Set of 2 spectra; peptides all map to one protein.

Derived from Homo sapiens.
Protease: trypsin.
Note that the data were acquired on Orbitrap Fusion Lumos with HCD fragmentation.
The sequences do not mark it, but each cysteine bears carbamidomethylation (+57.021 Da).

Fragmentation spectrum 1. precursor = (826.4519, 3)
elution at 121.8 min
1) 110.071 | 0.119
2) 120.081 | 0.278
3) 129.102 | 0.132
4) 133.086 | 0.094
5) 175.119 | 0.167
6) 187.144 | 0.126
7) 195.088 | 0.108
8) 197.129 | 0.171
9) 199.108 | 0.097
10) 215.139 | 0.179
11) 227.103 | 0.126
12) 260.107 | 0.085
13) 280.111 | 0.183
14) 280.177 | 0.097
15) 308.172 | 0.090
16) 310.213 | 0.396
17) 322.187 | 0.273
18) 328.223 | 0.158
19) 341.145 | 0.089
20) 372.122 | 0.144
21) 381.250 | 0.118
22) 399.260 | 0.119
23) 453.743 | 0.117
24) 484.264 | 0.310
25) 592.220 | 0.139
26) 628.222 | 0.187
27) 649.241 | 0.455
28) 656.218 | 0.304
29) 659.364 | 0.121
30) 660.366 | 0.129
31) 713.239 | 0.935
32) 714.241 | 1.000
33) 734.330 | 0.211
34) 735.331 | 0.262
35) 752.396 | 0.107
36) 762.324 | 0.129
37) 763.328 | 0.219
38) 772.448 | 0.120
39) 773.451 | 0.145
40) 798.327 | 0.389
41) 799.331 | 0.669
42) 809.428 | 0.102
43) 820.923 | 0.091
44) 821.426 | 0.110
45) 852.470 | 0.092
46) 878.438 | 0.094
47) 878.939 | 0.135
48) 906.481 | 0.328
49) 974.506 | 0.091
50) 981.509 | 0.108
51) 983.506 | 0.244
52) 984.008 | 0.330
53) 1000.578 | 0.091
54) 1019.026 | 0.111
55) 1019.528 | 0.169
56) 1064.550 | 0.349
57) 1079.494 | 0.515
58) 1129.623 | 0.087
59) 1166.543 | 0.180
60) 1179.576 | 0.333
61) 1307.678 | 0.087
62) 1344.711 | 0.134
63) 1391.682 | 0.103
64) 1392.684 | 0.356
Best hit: LTLLAPLN[Deamidated]SVFKDGTPPIDAHTR
Assignment confidence: firm
Fragment assignments:
110.07,immonium H
120.08,immonium F
175.12,y1
187.14,a2
197.13,b2-H2O
215.14,b2
310.21,b3-H2O
328.22,b3
399.26,int. TLLA
453.74,y8++
484.26,y4
809.43,y7
820.92,y15++
821.43,y15++ iso1
878.44,y16++
878.94,y16++ iso1
906.48,y8
974.51,y18-H2O++
983.51,y18++
984.01,y18++ iso1
1019.03,y19++
1019.53,y19++ iso1
1064.55,y10
1179.58,y11
1307.68,y12

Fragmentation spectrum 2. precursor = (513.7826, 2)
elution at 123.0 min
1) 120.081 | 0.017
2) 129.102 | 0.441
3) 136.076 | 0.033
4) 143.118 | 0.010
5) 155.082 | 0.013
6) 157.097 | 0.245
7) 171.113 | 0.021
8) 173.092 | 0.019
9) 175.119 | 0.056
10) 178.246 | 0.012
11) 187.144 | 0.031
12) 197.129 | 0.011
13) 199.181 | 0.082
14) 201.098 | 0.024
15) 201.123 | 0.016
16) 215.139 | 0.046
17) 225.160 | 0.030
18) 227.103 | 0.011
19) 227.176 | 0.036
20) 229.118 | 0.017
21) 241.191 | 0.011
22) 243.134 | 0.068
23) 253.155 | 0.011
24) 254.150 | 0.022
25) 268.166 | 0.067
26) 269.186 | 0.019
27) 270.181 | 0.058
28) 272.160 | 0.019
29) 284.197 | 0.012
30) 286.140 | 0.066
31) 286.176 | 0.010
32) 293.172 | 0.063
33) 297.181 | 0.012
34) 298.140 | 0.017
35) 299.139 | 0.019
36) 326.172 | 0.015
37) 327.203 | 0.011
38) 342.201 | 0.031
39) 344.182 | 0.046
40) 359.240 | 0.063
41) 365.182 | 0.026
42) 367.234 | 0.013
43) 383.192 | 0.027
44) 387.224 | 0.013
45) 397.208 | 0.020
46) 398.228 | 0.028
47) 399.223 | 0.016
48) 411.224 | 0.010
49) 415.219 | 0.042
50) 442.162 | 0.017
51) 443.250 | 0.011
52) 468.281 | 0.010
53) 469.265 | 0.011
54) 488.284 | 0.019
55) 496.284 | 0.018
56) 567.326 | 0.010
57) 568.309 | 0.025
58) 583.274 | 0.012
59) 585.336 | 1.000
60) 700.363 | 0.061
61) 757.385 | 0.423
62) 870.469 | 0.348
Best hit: [Carbamyl]-ILGDPEALR
Assignment confidence: good
Fragment assignments:
129.10,a1
143.12,int. LG-CO
157.10,b1
171.11,int. LG
175.12,y1
227.10,int. PE
270.18,b2
286.14,int. LGD
293.17,y5++
298.14,int. PEA
327.20,b3
359.24,y3
383.19,int. LGDP
411.22,int. PEAL
488.28,y4
567.33,y5-H2O
568.31,y5-NH3
585.34,y5
700.36,y6
757.39,y7
870.47,y8

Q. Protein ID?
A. Transforming growth factor-beta-induced protein ig-h3 (TGFBI, Q15582).

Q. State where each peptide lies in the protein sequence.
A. ILGDPEALR (296-304), LTLLAPLNSVFKDGTPPIDAHTR (410-432).

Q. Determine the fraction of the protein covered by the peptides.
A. 32 of 683 amino acid residues (5%).